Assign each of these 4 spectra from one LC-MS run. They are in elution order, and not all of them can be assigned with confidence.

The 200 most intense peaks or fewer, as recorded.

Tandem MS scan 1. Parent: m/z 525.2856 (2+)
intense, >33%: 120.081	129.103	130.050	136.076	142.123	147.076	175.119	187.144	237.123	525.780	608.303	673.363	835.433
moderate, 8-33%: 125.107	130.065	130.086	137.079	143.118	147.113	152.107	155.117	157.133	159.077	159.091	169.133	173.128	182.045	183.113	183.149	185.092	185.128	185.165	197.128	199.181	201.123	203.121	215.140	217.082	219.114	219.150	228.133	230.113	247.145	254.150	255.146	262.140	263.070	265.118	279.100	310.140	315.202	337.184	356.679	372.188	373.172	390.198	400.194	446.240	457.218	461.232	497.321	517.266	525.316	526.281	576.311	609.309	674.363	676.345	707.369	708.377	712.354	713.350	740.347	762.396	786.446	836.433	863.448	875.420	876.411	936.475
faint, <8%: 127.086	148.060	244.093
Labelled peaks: 147.11 y1 +K, 262.14 y2 +D, 390.20 y3 +Q, 461.23 y4 +A, 608.30 y5 +F, 707.37 y6 +V, 835.43 y8 +GA, 936.48 y9 +T, 215.14 b2 +LT, 129.10 y1-H2O, 130.09 y1-NH3, 372.19 y3-H2O, 373.17 y3-NH3, 197.13 b2-H2O, 254.15 b3-H2O, 187.14 a2, 228.13 internal GAV, 230.11 internal TGA, 446.24 internal VFAQ, 120.08 imm(F), 609.31 y5 M+1, 708.38 y6 M+1, 836.43 y8 M+1
Match: LTGAVFAQDK (confidence 99%)

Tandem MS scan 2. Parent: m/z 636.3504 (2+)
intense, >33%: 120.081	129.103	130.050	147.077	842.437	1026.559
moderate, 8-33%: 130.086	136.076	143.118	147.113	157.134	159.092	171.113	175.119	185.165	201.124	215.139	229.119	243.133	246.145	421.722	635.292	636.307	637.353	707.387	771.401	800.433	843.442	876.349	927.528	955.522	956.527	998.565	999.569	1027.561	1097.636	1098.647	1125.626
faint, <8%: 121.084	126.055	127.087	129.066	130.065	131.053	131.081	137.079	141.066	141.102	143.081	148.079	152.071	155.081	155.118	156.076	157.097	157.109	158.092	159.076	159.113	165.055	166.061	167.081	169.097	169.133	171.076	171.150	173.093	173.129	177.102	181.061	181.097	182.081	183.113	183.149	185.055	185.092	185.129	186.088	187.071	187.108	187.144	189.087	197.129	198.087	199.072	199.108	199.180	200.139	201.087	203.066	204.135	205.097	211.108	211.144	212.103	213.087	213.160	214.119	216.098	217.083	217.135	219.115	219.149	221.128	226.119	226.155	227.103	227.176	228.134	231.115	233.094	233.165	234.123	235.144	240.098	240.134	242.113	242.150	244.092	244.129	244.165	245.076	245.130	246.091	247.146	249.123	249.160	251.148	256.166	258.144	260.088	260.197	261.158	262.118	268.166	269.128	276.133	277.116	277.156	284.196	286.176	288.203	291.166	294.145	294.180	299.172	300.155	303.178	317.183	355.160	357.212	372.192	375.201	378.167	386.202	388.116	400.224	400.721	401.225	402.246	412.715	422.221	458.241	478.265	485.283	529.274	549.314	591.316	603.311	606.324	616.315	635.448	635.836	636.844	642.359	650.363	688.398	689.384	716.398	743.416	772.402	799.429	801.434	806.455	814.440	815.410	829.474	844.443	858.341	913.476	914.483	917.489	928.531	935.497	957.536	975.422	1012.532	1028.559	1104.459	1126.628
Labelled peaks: 147.08 y1 +Q, 246.15 y2 +V, 317.18 y3 +A, 529.27 b5, 642.36 b6 +I, 771.40 b7 +E, 386.20 b7++, 842.44 b8 +A, 421.72 b8++, 955.52 b9 +I, 478.27 b9++, 1026.56 b10 +A, 1125.63 b11 +V, 129.07 y1-H2O, 130.05 y1-NH3, 228.13 y2-H2O, 229.12 y2-NH3, 299.17 y3-H2O, 300.16 y3-NH3, 412.72 b8-H2O++, 814.44 a8, 927.53 a9, 998.57 a10, 1097.64 a11, 256.17 internal AIA, 284.20 internal IAV, 131.05 y1-NH3 M+1, 148.08 y1 M+1, 247.15 y2 M+1, 422.22 b8++ M+1, 772.40 b7 M+1, 843.44 b8 M+1, 844.44 b8 M+2, 928.53 a9 M+1, 956.53 b9 M+1, 957.54 b9 M+2, 999.57 a10 M+1, 1027.56 b10 M+1, 1028.56 b10 M+2, 1098.65 a11 M+1, 1126.63 b11 M+1
Match: GSRVEIEAIAVQ (confidence 99%)

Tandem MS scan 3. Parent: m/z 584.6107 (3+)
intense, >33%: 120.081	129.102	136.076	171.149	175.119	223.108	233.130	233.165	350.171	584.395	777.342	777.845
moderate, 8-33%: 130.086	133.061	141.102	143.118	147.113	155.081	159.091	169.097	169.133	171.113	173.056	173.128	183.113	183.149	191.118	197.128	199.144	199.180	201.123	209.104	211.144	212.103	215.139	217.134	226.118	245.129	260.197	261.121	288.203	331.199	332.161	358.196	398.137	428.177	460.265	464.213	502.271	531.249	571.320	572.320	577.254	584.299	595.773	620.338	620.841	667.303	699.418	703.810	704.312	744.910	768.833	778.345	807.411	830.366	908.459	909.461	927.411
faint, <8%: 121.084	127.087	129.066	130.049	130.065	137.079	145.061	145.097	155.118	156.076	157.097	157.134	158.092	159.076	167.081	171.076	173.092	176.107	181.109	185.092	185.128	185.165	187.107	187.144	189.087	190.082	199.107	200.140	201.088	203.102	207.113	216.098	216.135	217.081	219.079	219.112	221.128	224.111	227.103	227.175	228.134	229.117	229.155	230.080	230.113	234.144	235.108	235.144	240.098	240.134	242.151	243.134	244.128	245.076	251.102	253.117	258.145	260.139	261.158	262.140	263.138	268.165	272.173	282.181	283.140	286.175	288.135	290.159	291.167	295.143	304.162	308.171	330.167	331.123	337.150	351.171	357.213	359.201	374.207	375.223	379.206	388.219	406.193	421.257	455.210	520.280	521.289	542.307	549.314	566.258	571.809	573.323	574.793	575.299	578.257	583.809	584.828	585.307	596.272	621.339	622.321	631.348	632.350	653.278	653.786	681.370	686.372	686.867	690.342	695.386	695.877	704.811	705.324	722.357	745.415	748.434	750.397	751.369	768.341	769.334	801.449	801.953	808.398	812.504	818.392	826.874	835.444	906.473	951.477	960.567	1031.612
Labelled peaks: 175.12 y1 +R, 304.16 y2 +E, 460.27 y3 +R, 722.36 y5 +FD, 531.25 y8++ +MAH, 595.77 y9++ +E, 653.28 y10++ +D, 703.81 y11++ +T, 777.34 y12++ +F, 826.87 y13++ +V, 199.14 b2 +VV, 158.09 y1-NH3, 768.34 y12-H2O++, 768.83 y12-NH3++, 171.15 a2, 120.08 imm(F), 121.08 imm(F) M+1, 596.27 y9++ M+1, 704.31 y11++ M+1, 704.81 y11++ M+2, 769.33 y12-NH3++ M+1, 777.85 y12++ M+1, 778.35 y12++ M+2
Match: VVFTDEMAHFDRER (confidence 95%)

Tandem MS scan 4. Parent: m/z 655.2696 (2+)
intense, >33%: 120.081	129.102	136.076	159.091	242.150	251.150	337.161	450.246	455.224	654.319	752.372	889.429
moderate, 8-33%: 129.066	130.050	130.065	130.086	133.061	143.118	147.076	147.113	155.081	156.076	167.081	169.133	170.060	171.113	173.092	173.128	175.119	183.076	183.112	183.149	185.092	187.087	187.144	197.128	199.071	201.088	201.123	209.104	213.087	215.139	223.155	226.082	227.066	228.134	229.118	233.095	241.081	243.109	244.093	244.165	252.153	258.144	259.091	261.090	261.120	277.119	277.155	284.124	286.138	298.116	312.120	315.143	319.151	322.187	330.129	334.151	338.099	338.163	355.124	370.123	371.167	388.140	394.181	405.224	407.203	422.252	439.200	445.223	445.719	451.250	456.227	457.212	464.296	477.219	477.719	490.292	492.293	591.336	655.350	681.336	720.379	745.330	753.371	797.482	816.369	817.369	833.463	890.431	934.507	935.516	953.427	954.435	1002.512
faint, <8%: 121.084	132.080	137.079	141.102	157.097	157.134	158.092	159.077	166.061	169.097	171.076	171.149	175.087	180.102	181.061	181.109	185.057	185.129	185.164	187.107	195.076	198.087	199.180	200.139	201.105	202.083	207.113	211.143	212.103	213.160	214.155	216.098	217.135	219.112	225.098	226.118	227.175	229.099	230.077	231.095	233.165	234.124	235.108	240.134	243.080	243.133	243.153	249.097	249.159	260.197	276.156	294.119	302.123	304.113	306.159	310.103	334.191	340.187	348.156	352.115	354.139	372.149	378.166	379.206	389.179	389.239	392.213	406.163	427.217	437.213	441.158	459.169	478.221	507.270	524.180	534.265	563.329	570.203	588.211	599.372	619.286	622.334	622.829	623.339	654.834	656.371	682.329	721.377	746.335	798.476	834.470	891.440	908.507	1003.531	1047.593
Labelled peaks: 147.08 y1 +Q, 261.12 y2 +N, 389.18 y3 +Q, 201.09 b2 +EA, 330.13 b3 +E, 459.17 b4 +E, 588.21 b5 +E, 129.07 y1-H2O, 130.05 y1-NH3, 243.11 y2-H2O, 244.09 y2-NH3, 371.17 y3-H2O, 372.15 y3-NH3, 183.08 b2-H2O, 312.12 b3-H2O, 441.16 b4-H2O, 570.20 b5-H2O, 173.09 a2, 120.08 imm(F), 159.09 imm(W), 121.08 imm(F) M+1
Match: EAEEEFWQNQ (confidence 35%); else something unlisted (confidence 65%)

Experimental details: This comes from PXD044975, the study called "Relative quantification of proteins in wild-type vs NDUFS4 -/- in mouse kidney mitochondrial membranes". Sample from Mus musculus. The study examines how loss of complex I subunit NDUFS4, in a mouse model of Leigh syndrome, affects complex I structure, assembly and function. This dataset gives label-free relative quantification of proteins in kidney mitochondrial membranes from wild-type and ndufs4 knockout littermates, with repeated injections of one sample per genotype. Conditions of this sample: material: kidney mitochondrial membranes; genotype: wild type; health: healthy; time: age 4-5 weeks. Enzyme used for proteolysis: trypsin. Instrument used: Q Exactive HF. Fragmentation used: HCD.